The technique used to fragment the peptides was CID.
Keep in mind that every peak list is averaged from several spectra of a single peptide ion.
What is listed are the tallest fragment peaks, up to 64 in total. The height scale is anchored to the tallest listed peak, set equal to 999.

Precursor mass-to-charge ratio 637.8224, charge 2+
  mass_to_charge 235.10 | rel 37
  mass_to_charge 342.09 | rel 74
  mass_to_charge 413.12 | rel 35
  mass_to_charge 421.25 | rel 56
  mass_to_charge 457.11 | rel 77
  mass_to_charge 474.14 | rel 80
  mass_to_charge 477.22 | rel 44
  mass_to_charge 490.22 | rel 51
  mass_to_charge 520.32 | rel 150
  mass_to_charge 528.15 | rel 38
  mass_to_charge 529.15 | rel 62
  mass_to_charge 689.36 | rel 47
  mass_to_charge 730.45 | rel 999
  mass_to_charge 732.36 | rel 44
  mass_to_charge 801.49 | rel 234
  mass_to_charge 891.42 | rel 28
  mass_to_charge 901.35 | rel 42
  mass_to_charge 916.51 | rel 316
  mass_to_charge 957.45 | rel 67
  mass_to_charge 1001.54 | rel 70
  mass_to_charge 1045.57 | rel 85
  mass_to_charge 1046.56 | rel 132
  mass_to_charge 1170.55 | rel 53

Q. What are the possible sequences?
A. {"DNEDAPIVVFR": 0.99}

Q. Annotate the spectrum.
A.
342.09: b3-NH3
421.25: y3
457.11: b4-NH3
474.14: b4
520.32: y4
528.15: b5-NH3
730.45: y6
801.49: y7
916.51: y8
1045.57: y9